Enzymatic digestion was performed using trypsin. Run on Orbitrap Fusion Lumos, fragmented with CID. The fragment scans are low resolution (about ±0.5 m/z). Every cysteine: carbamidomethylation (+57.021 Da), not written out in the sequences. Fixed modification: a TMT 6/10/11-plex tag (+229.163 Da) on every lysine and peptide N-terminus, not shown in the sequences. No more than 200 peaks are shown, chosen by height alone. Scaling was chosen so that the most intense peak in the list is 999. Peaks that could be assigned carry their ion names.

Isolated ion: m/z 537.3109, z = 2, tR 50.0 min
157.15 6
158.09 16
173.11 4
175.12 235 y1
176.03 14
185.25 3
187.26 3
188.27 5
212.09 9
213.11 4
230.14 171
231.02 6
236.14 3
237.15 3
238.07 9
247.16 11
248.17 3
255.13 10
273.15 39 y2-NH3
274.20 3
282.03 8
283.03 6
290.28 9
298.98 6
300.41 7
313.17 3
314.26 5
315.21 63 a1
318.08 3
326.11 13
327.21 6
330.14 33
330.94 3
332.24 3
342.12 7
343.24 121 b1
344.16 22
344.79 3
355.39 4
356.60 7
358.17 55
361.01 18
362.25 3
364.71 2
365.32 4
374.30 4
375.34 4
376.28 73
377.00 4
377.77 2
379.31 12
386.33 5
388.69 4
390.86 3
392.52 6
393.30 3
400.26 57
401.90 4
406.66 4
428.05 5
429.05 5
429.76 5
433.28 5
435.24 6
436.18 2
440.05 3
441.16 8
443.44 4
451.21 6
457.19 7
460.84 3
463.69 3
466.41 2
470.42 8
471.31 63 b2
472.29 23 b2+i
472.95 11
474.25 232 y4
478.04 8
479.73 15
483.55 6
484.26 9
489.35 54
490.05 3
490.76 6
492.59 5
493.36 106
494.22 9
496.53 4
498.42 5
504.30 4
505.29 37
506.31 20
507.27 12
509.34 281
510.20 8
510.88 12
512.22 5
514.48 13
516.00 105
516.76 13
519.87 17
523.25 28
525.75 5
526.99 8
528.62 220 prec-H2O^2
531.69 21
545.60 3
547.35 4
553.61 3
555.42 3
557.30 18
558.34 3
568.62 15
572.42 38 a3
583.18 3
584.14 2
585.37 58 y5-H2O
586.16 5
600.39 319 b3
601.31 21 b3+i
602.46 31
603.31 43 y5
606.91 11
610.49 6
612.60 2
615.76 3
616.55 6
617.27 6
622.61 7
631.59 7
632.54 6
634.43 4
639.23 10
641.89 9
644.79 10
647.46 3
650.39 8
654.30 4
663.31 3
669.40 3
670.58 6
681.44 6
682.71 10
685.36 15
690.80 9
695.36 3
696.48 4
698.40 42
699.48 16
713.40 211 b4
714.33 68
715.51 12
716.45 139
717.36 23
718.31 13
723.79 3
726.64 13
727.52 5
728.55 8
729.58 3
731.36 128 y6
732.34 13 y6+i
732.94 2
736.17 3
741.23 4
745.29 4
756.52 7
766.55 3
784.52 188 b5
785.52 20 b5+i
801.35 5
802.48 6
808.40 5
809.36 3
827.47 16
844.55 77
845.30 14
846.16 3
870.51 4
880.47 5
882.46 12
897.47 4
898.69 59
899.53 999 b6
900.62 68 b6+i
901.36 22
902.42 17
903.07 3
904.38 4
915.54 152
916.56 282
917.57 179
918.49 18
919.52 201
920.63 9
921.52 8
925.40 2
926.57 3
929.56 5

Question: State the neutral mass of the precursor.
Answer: It is 1072.607 Da, since (m/z − 1.00728) × 2 gives that value.

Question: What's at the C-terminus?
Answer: Arginine [R].

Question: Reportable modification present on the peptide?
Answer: Modifications to report: none.

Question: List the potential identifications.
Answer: {"LQELADR": "almost certain"}